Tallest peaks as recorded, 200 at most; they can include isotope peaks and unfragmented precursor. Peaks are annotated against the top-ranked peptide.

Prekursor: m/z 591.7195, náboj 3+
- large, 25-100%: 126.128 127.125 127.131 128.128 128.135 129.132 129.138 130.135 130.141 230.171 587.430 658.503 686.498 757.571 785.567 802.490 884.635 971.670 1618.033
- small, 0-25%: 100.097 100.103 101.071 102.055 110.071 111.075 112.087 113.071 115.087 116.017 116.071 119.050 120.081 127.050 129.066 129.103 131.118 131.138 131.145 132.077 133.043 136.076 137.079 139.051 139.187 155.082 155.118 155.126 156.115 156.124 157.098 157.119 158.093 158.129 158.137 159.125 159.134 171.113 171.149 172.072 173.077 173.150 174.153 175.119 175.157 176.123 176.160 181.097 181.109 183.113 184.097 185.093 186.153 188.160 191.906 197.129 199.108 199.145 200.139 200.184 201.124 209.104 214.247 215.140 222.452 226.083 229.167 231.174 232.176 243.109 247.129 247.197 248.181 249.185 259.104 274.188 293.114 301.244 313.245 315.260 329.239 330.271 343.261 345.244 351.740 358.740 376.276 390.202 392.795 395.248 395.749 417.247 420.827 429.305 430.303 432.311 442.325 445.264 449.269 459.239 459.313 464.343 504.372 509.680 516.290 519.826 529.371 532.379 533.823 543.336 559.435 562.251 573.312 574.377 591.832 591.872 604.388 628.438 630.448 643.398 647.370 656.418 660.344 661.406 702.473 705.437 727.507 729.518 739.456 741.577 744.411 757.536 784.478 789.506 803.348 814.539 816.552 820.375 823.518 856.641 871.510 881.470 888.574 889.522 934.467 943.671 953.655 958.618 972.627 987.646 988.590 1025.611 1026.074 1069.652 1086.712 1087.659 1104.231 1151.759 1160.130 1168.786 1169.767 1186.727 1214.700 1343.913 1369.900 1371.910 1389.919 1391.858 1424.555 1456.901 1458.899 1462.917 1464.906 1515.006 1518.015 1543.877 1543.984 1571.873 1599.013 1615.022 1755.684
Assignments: 126.128 reporter, 127.125 reporter, 127.131 reporter, 128.128 reporter, 128.135 reporter, 129.132 reporter, 129.138 reporter, 130.135 reporter, 130.141 reporter, 131.138 reporter, 131.145 reporter, 157.098 int(SP-CO), 171.113 int(PT-CO), 171.149 int(VV-CO), 181.097 int(PT-H2O), 185.093 int(SP), 199.108 int(PT), 199.145 int(VV), 230.171 intact tag, 231.174 intact tag isotope, 232.176 intact tag 2nd isotope, 376.276 y1, 445.264 y5++, 559.435 a1, 587.430 b1, 604.388 y2, 658.503 a2, 686.498 b2, 705.437 y3, 757.571 a3, 784.478 y4-H2O, 785.567 b3, 802.490 y4, 856.641 a4, 871.510 y5-H2O, 884.635 b4, 889.522 y5, 943.671 a5, 953.655 b5-H2O, 971.670 b5, 988.590 y6, 1069.652 y7-H2O, 1087.659 y7, 1151.759 b7-H2O, 1169.767 b7, 1186.727 y8
Suggested sequence: [TMT6plex]-K[TMT6plex]VVVSPTK[Succinyl]K[TMT6plex] [90%]
Elemental formula: C73[13C]12H148N15[15N]3O21; Monoisotopic mass: 1772.1380 Da; Bond coverage: 8 of 8; Species: Homo sapiens; Measured neutral mass: 1772.137 Da

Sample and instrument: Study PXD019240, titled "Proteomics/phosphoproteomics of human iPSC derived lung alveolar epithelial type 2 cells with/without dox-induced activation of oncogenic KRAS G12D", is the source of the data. The biological material was derived from Homo sapiens. The enzyme used for digestion was trypsin. These spectra were measured on Q Exactive HF-X. Peaks come from MaxQuant's processed lists, in which most multiply charged fragments are given as 1+.